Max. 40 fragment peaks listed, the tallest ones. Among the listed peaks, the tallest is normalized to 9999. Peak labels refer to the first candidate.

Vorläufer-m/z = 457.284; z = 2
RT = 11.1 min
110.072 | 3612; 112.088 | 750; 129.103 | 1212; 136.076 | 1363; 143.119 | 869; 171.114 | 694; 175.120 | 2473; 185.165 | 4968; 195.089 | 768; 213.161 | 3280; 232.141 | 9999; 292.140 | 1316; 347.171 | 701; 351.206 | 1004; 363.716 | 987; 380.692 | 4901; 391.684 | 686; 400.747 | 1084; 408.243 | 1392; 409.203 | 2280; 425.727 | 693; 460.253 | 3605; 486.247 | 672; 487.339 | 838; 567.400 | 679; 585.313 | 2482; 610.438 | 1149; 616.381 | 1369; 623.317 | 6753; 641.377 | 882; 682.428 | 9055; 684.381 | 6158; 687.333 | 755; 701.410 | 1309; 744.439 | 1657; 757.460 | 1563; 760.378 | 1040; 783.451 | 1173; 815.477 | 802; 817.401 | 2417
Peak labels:
y1 +R	175.120
y2 +G	232.141
y3 +D	347.171
y6 +VVR	701.410
y6++	351.206
b2 +LV	213.161
b5 +VVR	567.400
b6 +D	682.428
y4-NH3	486.247
y5-NH3	585.313
y6-NH3	684.381
y7-NH3	783.451
a2	185.165
imm R-NH3	112.088
Best hit: LVVVRDGR (confidence 0.99)
Modified residues: none | Share of listed intensity explained: 50% | Bond coverage: 4 of 7 | From protein: Diguanylate cyclase (GGDEF) domain-containing protein (SAMN02745219_02483, A0A1M6J154)

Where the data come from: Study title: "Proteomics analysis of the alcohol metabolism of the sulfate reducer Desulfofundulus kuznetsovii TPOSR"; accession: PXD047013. Derived from Desulfofundulus sp. TPOSR. Conditions of this sample: strain: TPOSR (DSM 110707); genome: GCF_011393055.1; material: cells; treatment: lactate (20 mM) as electron donor; time: mid-exponential phase. Enzymatic digestion was performed using trypsin. The instrument in this experiment was Orbitrap Exploris 480; ions were fragmented by HCD.